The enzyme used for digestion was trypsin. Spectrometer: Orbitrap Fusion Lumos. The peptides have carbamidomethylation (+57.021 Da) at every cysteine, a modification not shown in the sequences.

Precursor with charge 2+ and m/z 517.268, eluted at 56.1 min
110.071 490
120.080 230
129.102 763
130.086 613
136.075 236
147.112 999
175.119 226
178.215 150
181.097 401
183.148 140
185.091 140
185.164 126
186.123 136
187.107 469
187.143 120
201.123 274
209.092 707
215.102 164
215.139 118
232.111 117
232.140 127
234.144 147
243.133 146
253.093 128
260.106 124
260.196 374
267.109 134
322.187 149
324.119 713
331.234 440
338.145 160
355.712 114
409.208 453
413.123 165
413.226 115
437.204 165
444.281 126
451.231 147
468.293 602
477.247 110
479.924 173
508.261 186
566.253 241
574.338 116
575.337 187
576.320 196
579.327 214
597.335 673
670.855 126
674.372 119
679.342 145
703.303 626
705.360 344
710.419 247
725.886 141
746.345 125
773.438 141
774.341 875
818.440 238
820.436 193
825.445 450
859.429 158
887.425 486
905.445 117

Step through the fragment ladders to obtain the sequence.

The precursor ion (m/z 517.268, charge 2+) has a neutral mass of 1032.521 Da.

y ladder from the C-terminus, baseline water + proton = 19.018:
y1 147.112: +128.094 = K
y2 260.196: +113.084 = L/I
y3 331.234: +71.038 = A
y4 468.293: +137.059 = H
y5 597.335: +129.042 = E
y6 710.419: +113.084 = L/I
y7 825.445: +115.026 = D
Going from the last y ion to the whole peptide (MH+): 208.08 = a gap that could be A + H

b series, N-terminal residue first, counted from a proton (1.007):
b2 209.092: +208.085 = a gap that could be A + H
b3 324.119: +115.027 = D
b4 437.204: +113.085 = L/I
b6 703.303: +266.099 = a gap that could be E + H
b7 774.341: +71.038 = A
b8 887.425: +113.084 = L/I
End of the b ladder to MH+ - H2O: 128.09 = K

What the steps support is [208.085 Da]DLEHALK; they leave the rest open. Each L may be isoleucine.

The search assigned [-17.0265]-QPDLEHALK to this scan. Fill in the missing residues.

[-17.0265]-QP accounts for the 208.085 gap (calc. 208.085).
Calculated mass 1032.524 Da; observed 1032.521 Da.

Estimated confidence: 0.99
Peaks accounted for: y1+ = 147.11, b7+ = 774.34, y1-H2O+ = 129.10, b3+ = 324.12, b2+ = 209.09, y5+ = 597.34, b6+ = 703.30, y1-NH3+ = 130.09, y4+ = 468.29, H immonium = 110.07, b8+ = 887.43, a4+ = 409.21, y7+ = 825.45, y3+ = 331.23, a2+ = 181.10, y2+ = 260.20, y6+ = 710.42, y5-H2O+ = 579.33, p-H2O++ = 508.26, b4+ = 437.20, internal EHA = 338.15, a8+ = 859.43, internal HAL = 322.19, internal LEHA = 451.23, internal LE = 243.13, internal EH = 267.11, a7+ = 746.35, internal LE-CO = 215.14, y7++ = 413.23, y6++ = 355.71